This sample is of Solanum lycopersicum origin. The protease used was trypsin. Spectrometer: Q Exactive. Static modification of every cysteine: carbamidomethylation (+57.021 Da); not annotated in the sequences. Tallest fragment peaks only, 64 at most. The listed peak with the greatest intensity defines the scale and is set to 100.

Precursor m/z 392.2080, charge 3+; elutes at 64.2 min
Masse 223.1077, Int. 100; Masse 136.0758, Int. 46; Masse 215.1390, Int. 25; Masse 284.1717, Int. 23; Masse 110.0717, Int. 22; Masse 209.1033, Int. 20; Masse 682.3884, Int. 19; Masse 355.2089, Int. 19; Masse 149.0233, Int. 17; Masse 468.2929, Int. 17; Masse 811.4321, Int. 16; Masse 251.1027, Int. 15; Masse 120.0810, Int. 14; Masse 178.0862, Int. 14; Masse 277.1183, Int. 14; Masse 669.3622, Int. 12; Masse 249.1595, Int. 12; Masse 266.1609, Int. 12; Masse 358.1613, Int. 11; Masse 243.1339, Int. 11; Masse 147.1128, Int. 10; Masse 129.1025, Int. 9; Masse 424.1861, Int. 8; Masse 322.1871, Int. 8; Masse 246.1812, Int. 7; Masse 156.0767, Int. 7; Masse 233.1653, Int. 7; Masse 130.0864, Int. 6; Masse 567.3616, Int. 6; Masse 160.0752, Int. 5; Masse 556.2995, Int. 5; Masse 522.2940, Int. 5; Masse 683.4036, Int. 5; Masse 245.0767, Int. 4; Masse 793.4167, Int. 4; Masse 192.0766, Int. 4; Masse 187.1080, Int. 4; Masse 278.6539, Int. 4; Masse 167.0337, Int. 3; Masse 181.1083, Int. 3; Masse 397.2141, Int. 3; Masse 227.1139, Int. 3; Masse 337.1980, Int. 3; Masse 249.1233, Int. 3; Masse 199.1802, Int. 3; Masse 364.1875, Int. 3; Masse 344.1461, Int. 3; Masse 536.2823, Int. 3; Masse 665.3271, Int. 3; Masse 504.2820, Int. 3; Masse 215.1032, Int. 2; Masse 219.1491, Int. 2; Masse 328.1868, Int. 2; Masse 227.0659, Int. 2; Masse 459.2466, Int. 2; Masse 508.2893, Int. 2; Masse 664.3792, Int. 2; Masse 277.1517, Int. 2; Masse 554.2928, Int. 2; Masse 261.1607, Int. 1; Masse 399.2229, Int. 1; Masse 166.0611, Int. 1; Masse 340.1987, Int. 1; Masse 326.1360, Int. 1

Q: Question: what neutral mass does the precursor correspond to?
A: First m/z − 1.00728, then × 3: 1173.602 Da.

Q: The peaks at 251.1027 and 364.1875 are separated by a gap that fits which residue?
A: Observed 113.0848, residue mass 113.0841, matched to leucine or isoleucine (L/I).

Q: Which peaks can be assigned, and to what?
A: y1 +K at 147.1128; y2 +H at 284.1717; y3 +A at 355.2089; y4 +L at 468.2929; y5 +V at 567.3616; y6 +D at 682.3884; y7 +E at 811.4321; b2 +SY at 251.1027; b3 +L at 364.1875; y1-H2O at 129.1025; y1-NH3 at 130.0864; y2-H2O at 266.1609; y3-H2O at 337.1980; y6-H2O at 664.3792; y7-H2O at 793.4167; y7-H2O++ at 397.2141; a2 at 223.1077; int(AH-CO) at 181.1083; int(DV-CO) at 187.1080; int(AH) at 209.1033; int(DV) at 215.1032; int(LE-CO) at 215.1390; int(ED-H2O) at 227.0659; int(LE) at 243.1339; int(ED) at 245.0767; int(LAH) at 322.1871; int(EDV-H2O) at 326.1360; int(DVL) at 328.1868; int(EDV) at 344.1461; int(LED) at 358.1613; int(DVLA) at 399.2229; immonium H at 110.0717; immonium Y at 136.0758

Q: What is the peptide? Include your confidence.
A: SYLEDVLAHK
Estimated confidence: 99%

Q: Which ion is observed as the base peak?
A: m/z 223.1077 is a2: the first 2 residues (SY), charge 1+, minus CO.

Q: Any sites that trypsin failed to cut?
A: None.

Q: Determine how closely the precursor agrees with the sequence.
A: Calculated m/z: 392.2083; error: -0.7 ppm.